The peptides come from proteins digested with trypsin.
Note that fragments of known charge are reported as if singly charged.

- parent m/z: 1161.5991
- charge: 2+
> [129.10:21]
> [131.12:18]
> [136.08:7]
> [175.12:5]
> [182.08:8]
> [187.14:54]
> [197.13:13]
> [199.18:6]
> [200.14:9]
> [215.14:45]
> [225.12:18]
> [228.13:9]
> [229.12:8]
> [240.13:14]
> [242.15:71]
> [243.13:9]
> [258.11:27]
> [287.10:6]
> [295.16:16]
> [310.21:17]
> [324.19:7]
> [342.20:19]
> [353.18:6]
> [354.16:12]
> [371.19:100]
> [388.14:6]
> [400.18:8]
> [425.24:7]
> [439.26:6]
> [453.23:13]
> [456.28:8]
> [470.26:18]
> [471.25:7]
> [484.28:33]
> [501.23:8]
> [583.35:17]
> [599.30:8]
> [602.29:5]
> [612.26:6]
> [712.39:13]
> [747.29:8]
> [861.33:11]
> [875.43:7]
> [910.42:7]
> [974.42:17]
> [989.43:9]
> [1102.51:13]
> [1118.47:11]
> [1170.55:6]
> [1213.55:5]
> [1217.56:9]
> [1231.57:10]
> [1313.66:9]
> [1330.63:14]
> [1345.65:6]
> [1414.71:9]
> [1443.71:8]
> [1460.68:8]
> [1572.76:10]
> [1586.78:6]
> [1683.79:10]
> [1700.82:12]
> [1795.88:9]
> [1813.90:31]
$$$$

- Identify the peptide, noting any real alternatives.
  IQELVEKPTM(+15.99)QTGDNLITLY
Conf.: 98%

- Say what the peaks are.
  immonium Y 136.08 | y1+ 182.08 | internal-IT-CO 187.14 | internal-IT-H2O 197.13 | internal-NL-CO 200.14 | internal-IT 215.14 | b2-NH3+ 225.12 | internal-NL 228.13 | internal-VE 229.12 | b2+ 242.15 | internal-EL 243.13 | internal-QE 258.11 | internal-GDN 287.10 | y2+ 295.16 | internal-ELV-H2O 324.19 | internal-ELV 342.20 | b3-H2O+ 353.18 | b3-NH3+ 354.16 | b3+ 371.19 | internal-TGDN 388.14 | internal-GDNL 400.18 | a4+ 456.28 | internal-QELV 470.26 | b4+ 484.28 | b5+ 583.35 | b6+ 712.39 | b11+ 1313.66 | b14+ 1586.78 | b15-NH3+ 1683.79 | b15+ 1700.82 | b16-H2O+ 1795.88 | b16+ 1813.90

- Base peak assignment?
  m/z 371.19: b3+, the first 3 residues (IQE), charge 1+.

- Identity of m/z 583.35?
  The signal at m/z 583.35 corresponds to b5+, namely the first 5 residues (IQELV), charge 1+.

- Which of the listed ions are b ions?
  b2, b3, b4, b5, b6, b11, b14, b15 and b16.

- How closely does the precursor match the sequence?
  Computed m/z 1161.5985, giving +0.5 ppm error.